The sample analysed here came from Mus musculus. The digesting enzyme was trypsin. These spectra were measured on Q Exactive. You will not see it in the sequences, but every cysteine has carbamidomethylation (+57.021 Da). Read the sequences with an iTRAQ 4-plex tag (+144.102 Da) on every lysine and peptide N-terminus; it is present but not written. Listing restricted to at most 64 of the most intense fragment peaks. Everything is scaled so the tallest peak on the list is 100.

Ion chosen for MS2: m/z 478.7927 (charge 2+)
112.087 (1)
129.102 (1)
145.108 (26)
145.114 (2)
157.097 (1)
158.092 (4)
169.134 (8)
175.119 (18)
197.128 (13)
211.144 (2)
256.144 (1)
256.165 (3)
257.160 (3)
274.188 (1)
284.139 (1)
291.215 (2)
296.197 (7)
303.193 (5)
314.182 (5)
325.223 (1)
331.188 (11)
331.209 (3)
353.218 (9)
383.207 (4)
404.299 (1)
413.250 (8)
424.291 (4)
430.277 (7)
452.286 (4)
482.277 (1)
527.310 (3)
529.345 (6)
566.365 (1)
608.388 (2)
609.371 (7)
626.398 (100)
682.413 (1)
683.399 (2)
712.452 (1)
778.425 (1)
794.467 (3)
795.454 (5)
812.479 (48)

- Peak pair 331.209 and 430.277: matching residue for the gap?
  Difference 99.068, in line with valine (V) (residue mass 99.068).

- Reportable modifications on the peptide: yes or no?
  None.

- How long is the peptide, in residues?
  7 residues in total.

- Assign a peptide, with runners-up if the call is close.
    WPVVGVR - 99%

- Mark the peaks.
  y6 (626.398); whole tag (145.108); y1 (175.119); int. PV (197.128); b1 (331.188); int. PVVG (353.218); y4-NH3 (413.250); int. PV-CO (169.134); int. PVV (296.197); y4 (430.277); y6-NH3 (609.371); y5 (529.345); y3-NH3 (314.182); a1 (303.193); y1-NH3 (158.092); int. PVVGV (452.286); y3 (331.209); b3 (527.310); y2-NH3 (257.160); int. VVG (256.165); b5 (683.399); int. VG (157.097); y2 (274.188); R-NH3 immonium (112.087); int. VG-CO (129.102)

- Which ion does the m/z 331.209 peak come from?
  Assignment for m/z 331.209: y3, i.e. the last 3 residues (GVR), charge 1+.

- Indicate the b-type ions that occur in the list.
  b1, b3 and b5.

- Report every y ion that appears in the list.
  y1, y2, y3, y4, y5 and y6.